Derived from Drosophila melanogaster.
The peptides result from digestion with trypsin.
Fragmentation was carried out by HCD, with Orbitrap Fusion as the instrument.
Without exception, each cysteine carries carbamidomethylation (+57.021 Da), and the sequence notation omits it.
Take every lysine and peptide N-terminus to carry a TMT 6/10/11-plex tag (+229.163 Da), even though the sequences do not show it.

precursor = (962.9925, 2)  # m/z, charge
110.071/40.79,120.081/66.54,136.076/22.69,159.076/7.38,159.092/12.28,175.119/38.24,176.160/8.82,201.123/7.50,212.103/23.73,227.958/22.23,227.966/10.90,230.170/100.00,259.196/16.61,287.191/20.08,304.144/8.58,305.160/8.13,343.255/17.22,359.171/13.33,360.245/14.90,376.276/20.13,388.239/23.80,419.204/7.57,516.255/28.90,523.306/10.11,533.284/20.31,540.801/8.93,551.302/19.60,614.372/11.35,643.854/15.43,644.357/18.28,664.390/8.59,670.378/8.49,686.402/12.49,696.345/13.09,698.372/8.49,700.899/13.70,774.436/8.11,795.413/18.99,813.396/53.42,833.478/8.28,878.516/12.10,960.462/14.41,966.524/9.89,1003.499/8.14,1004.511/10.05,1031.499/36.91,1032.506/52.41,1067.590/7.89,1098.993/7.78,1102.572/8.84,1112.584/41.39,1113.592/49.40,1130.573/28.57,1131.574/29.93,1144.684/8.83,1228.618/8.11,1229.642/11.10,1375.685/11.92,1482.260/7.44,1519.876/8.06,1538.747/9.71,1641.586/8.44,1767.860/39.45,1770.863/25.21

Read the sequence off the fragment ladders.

Taking the precursor at m/z 962.9925 with its charge of 2+, we get a neutral mass of 1923.970 Da.

Reading from the C-terminal end, the y series starts at water plus a proton (19.018):
y1 175.119: +156.101 = R
y ion 533.284: +358.165 = a stretch of undetermined residues
y ion 696.345: +163.061 = Y
y ion 795.413: +99.068 = V
y ion 1112.584: +317.171 = a stretch of undetermined residues
From the last y ion to the intact peptide (MH+): 812.39 = a stretch of undetermined residues

For the b series, read from the N-terminus and start from a proton (1.007):
b1 287.191: +286.184 = G with the terminal +229.16
b2 388.239: +101.048 = T
b3 551.302: +163.063 = Y
b4 698.372: +147.070 = F
b5 813.396: +115.024 = D
b6 960.462: +147.066 = F
b7 1031.499: +71.037 = A
b8 1130.573: +99.074 = V
b9 1229.642: +99.069 = V

That gives GTYFDFAVVY[gap 358.165]R; these steps do not settle the rest.

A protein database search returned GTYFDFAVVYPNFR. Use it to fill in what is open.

Gap 358.165 -> PNF (358.164)
Its calculated mass is 1923.972 Da, and the precursor gives 1923.970.

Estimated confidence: 0.99
Annotation: immonium F (120.081), immonium Y (136.076), y1+ (175.119), internal PN (212.103), whole tag (230.170), a1+ (259.196), b1+ (287.191), y2-NH3+ (305.160), internal PNF (359.171), a2+ (360.245), b2+ (388.239), y3-NH3+ (419.204), y4-NH3+ (516.255), a3+ (523.306), y4+ (533.284), b3+ (551.302), a4+ (670.378), y5+ (696.345), b4+ (698.372), y6+ (795.413), b5+ (813.396), b6+ (960.462), b7+ (1031.499), a8+ (1102.572), y9+ (1112.584), y9+ isotope (1113.592), b8+ (1130.573), b8+ isotope (1131.574), b9+ (1229.642)